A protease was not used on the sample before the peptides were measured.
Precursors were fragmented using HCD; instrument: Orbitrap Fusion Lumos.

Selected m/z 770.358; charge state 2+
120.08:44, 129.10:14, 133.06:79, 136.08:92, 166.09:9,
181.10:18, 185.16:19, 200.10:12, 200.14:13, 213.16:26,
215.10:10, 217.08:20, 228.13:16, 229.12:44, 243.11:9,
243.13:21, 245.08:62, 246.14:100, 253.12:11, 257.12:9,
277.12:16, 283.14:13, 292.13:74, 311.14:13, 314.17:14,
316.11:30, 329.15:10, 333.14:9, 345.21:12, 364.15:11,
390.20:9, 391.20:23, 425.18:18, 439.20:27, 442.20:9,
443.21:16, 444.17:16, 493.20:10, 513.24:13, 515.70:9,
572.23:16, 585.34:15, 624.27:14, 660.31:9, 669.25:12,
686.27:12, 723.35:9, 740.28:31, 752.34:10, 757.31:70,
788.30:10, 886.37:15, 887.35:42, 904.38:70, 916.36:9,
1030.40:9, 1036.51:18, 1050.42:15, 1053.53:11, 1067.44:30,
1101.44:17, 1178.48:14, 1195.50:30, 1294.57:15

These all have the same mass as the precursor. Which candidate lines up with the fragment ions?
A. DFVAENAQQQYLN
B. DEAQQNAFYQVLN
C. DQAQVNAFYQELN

Answer: B, DEAQQNAFYQVLN.

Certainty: 99%
Fragment matches: 120.08 (immonium F), 133.06 (y1), 136.08 (immonium Y), 185.16 (int. VL-28), 200.10 (int. AQ), 213.16 (int. VL), 217.08 (a2), 228.13 (y2-18), 229.12 (y2-17), 243.11 (int. QN), 245.08 (b2), 246.14 (y2), 257.12 (int. QQ), 283.14 (int. FY-28), 292.13 (int. YQ), 311.14 (int. FY), 316.11 (b3), 345.21 (y3), 391.20 (int. YQV), 439.20 (int. FYQ), 442.20 (int. AQQN), 444.17 (b4), 572.23 (b5), 669.25 (b6-17), 686.27 (b6), 740.28 (b7-17), 757.31 (b7), 886.37 (b8-18), 887.35 (b8-17), 904.38 (b8), 1050.42 (b9-17), 1067.44 (b9), 1178.48 (b10-17), 1195.50 (b10), 1294.57 (b11)